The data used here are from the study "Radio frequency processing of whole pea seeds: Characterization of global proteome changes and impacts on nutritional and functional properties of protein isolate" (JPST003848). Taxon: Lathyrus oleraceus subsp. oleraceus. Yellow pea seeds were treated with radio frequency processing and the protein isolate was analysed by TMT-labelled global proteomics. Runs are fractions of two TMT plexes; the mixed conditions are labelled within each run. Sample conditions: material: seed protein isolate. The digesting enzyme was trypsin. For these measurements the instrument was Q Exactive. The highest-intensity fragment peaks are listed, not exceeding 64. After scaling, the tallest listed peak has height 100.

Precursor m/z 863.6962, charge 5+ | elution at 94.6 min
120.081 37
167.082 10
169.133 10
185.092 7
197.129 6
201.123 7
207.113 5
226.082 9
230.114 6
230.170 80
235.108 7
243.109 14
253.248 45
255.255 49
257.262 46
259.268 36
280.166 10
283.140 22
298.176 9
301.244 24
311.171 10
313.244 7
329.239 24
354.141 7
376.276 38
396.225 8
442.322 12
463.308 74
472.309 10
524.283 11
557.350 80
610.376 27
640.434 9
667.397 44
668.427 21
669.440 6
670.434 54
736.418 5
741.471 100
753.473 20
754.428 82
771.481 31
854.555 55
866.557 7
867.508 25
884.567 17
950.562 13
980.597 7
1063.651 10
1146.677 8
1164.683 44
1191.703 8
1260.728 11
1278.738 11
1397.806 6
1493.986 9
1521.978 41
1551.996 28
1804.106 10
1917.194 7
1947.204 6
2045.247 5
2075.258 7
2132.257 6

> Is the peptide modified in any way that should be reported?
Yes - a TMT 6/10/11-plex tag on the N-terminus, a TMT 6/10/11-plex tag on K10 and a TMT 6/10/11-plex tag on K34.

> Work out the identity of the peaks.
- 120.081: Imm-F
- 167.082: internal PS-H2O
- 169.133: internal PV-CO
- 185.092: internal PS
- 197.129: internal PV
- 201.123: internal LS
- 207.113: internal SF-CO
- 230.114: internal TQ
- 230.170: cleaved tag
- 235.108: internal SF
- 243.109: internal QN
- 280.166: internal PSL-H2O
- 283.140: internal PGQ
- 298.176: internal PSL
- 301.244: a1
- 311.171: internal PVN
- 329.239: b1
- 376.276: y1
- 396.225: internal PGQL
- 442.322: b2
- 463.308: y2
- 472.309: internal NK(tmt)
- 524.283: internal PGQLQ
- 557.350: b3
- 610.376: y3
- 667.397: y4
- 668.427: internal PVNK(tmt)
- 670.434: b4
- 736.418: y5-H2O
- 753.473: b5-H2O
- 754.428: y5
- 771.481: b5
- 866.557: b6-H2O
- 867.508: y6
- 884.567: b6
- 980.597: y7
- 1146.677: y9-H2O
- 1164.683: y9
- 1551.996: b10
- 1947.204: b14
- 2075.258: b15

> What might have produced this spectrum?
(tmt)-VLDLTIPVNK(tmt)PGQLQSFLLSGTQNQPSLLSGFSK(tmt), probability 0.90